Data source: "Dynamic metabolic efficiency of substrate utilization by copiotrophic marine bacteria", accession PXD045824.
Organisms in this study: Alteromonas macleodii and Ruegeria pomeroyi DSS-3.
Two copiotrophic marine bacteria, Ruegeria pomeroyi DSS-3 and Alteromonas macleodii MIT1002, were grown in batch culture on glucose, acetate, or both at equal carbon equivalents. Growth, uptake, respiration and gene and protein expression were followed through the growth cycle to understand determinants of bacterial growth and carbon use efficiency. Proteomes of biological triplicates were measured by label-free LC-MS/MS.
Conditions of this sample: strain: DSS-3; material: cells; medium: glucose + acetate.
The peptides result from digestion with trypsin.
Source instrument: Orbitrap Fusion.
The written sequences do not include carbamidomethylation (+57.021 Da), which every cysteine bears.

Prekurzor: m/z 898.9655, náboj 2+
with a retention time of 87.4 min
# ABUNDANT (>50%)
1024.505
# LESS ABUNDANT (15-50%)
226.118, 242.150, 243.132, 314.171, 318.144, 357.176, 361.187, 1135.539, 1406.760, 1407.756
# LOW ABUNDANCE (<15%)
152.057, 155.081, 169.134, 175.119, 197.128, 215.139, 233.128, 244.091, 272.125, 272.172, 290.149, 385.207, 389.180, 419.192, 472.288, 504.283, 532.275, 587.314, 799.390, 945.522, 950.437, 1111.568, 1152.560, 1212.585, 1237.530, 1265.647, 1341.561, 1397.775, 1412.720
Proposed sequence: IEAAFLQPQPDDTVPR
Confidence in the match: 0.99
Mods: none
Molecular formula: C80H125N21O26
Monoisotopic mass: 1795.9105 Da
Precursor mass error: +3.3 ppm
Organism: Ruegeria pomeroyi
Neutral mass: 1795.916 Da
Explained peaks:
y9 1024.505
int. QP 226.118
y10-NH3 1135.539
b2 243.132
int. LQ 242.150
b3 314.171
y11 1265.647
y2 272.172
y7 799.390
int. VP 197.128
y1 175.119
y5 587.314
int. VP-CO 169.134
y4 472.288
int. AAF 290.149
b5 532.275
int. EAA 272.125
y10 1152.560
y12 1412.720
b4 385.207
int. EAAF 419.192
a2 215.139
a5 504.283